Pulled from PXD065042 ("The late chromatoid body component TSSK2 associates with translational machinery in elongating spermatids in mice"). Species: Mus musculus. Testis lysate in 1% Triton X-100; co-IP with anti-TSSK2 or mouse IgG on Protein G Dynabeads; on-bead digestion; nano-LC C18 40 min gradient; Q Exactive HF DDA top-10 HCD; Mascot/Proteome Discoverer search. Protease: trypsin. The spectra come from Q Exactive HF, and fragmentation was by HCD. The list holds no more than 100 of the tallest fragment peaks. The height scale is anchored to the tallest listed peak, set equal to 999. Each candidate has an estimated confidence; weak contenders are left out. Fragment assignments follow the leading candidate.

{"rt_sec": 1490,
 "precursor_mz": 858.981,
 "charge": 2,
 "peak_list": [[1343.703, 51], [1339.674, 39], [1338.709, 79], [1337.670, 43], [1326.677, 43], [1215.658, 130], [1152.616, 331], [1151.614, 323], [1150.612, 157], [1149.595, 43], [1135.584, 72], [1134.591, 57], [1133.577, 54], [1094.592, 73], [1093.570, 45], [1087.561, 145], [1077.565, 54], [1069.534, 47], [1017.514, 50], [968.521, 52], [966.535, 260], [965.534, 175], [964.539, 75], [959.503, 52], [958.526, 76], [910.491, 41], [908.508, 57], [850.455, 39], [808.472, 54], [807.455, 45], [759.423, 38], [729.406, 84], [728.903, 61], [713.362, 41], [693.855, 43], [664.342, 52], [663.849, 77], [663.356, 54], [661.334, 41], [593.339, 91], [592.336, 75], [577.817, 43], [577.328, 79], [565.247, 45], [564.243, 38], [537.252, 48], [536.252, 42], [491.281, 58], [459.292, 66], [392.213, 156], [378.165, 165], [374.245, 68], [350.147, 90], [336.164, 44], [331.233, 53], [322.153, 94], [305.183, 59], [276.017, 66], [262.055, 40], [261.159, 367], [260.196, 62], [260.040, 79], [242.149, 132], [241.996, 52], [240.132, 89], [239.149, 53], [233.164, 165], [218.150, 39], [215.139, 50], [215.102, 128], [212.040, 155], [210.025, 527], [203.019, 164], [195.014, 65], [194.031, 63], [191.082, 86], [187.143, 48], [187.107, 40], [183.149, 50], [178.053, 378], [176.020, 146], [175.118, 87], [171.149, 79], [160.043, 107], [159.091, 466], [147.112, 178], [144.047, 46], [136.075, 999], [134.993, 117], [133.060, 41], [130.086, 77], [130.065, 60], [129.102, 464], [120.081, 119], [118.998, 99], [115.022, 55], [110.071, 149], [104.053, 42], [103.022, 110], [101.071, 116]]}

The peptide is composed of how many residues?
14 amino acid residues.

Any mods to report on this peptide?
No reportable modification.

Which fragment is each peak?
147.11 is y_1 | 260.20 is y_2 | 331.23 is y_3 | 459.29 is y_4 | 958.53 is y_8 | 1087.56 is y_9 | 1215.66 is y_10 | 1343.70 is y_11 | 728.90 is y_12++ | 261.16 is b_2 | 374.25 is b_3 | 1017.51 is b_8 | 129.10 is y_1-H2O | 130.09 is y_1-NH3 | 1326.68 is y_11-NH3 | 663.36 is y_11-H2O++ | 663.85 is y_11-NH3++ | 233.16 is a_2 | 850.46 is precursor-NH3++ | 101.07 is imm. Q | 120.08 is imm. F | 729.41 is y_12++ M+1

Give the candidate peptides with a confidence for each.
LFIQKEEELQQALK
Chance of being right: 0.99
Competing matches: none

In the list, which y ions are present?
y1, y2, y3, y4, y8, y9, y10, y11 and y12.